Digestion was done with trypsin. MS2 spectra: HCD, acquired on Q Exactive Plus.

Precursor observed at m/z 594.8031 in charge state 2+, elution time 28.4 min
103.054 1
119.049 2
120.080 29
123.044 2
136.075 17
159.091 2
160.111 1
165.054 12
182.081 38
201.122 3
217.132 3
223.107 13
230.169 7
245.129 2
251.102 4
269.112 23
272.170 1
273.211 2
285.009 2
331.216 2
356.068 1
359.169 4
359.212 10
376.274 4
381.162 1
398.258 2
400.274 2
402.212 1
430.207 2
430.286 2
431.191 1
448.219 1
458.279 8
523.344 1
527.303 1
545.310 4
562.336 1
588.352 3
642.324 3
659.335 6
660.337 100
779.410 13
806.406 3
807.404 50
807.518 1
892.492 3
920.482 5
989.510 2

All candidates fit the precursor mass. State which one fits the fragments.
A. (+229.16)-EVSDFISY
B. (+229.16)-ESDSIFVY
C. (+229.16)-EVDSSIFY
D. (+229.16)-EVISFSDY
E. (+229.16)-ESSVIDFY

A
Per candidate, the matched b and y ions number 8 for A, 2 for B, 4 for C, 4 for D and 2 for E.

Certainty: confident
Annotation:
120.080 → immonium F
136.075 → immonium Y
182.081 → y1+
201.122 → int. IS
230.169 → tag ion
251.102 → y2-H2O+
269.112 → y2+
331.216 → a1+
359.212 → b1+
430.286 → a2+
458.279 → b2+
527.303 → b3-H2O+
545.310 → b3+
642.324 → b4-H2O+
660.337 → b4+
779.410 → a5+
807.404 → b5+
892.492 → a6+
920.482 → b6+
989.510 → b7-H2O+